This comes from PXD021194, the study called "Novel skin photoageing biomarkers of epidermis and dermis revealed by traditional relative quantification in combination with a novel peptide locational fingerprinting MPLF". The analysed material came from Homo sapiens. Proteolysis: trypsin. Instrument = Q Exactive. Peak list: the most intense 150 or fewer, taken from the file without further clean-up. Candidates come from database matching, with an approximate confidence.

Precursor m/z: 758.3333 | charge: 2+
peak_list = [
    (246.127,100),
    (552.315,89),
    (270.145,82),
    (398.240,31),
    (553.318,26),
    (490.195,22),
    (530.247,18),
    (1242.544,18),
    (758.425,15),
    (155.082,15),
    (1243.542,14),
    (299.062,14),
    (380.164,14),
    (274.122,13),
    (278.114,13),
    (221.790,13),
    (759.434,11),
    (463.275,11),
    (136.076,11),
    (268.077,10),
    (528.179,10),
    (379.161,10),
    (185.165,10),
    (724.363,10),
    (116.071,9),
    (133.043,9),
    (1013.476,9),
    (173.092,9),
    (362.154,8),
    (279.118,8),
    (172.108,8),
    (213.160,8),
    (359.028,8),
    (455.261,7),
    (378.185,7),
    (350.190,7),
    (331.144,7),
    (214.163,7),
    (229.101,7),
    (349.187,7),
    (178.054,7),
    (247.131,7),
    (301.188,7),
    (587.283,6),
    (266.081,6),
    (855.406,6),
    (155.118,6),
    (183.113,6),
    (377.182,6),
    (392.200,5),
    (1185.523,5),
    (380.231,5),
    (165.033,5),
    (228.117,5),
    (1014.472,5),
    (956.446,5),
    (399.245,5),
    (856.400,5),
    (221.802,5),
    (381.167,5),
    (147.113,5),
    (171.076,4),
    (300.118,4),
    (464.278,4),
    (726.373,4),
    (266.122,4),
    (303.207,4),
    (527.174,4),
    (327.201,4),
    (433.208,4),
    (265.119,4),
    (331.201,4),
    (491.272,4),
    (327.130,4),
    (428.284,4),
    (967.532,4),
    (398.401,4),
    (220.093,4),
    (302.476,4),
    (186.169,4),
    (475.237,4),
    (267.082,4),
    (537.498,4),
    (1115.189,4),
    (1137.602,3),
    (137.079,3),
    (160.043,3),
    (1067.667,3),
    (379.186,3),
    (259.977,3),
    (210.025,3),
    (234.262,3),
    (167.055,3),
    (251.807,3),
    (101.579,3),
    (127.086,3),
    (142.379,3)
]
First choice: C[Carbamidomethyl]IGGDGTMGDPGPPGK
Reliability: almost certain
Other contenders: none close
Modified residues: carbamidomethylation on C1
Calculated monoisotopic mass: 1514.6494 Da
Error: +1.8 ppm
Backbone bonds with an ion: 11 of 15
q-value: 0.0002
From protein: Collagen alpha-6(VI) chain (COL6A6, A6NMZ7)
Order taken from the database: C1-I2, G4-D5, G9-D10, P14-G15
Annotated peaks:
133.04	a1
147.11	y1
246.13	a2
247.13	a2 iso1
274.12	b2
301.19	y3
327.13	int(GDPG)
331.14	b3
349.19	int(PGPP)
380.23	y4-H2O
398.24	y4
399.25	y4 iso1
455.26	y5
552.32	y6
553.32	y6 iso1
724.36	y8
855.41	y9
956.45	y10
1013.48	y11
1014.47	y11 iso1
1185.52	y13
1242.54	y14
1243.54	y14 iso1